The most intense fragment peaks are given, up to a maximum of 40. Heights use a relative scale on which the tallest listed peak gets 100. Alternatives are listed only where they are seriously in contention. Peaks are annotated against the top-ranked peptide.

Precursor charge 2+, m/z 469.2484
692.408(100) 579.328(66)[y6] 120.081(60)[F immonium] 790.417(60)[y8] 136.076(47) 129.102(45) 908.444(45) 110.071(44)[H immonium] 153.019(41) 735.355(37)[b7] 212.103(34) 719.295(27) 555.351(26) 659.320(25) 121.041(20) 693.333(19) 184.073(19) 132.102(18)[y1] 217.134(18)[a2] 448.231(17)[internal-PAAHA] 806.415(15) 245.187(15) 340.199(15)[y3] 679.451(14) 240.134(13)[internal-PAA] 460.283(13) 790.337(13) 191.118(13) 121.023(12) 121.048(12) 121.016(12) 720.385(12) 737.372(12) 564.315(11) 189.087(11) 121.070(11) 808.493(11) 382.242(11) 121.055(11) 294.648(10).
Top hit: FPNPAAHAL, probability 0.99
Modifications: none; Chemical formula: C44H64N12O11; Calculated mass: 936.4818 Da; Precursor error: +0.5 ppm; Backbone bonds with an ion: 5 of 8

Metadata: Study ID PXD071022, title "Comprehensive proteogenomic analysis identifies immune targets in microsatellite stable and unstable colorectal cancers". Organism(s): Homo sapiens. Conditions of this sample: material: primary tumor tissue (large intestine); clinical group: colorectal adenocarcinoma; extract: HLA class I peptides (W6/32 immunoprecipitation). There was no protease digestion in this experiment. The instrument was Orbitrap Ascend.